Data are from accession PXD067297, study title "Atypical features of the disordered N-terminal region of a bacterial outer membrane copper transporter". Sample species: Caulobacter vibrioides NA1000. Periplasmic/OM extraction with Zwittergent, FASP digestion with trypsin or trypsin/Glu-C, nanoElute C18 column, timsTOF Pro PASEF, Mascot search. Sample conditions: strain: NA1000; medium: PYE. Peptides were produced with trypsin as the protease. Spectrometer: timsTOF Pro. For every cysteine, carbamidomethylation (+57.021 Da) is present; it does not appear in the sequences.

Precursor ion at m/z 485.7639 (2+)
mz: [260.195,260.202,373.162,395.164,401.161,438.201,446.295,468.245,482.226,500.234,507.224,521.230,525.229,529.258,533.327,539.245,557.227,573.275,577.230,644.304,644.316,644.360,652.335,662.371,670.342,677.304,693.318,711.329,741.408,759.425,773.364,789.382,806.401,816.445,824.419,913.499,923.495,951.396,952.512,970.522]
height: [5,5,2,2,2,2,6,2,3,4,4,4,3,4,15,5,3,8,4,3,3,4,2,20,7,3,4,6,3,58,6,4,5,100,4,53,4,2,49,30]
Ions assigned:
260.195 → y2
446.295 → y4
533.327 → y5
662.371 → y6
759.425 → y7
816.445 → y8
913.499 → y9
438.201 → b5
525.229 → b6
711.329 → b8
824.419 → b9
644.360 → y6-H2O
741.408 → y7-H2O
507.224 → b6-H2O
693.318 → b8-H2O
806.401 → b9-H2O
970.522 → precursor
500.234 → internal-PESSV
Leading candidate: GPGPESSVLK (0.99)
Chemical formula: C42H71N11O15; Bonds covered: 8 of 9; Source protein: Acyl-CoA dehydrogenase (CCNA_01368, A0A0H3C7R5); Residues: 317-326; Taxon: Caulobacter vibrioides; Precursor neutral mass: 969.513 Da; Order taken from the database: S7-V8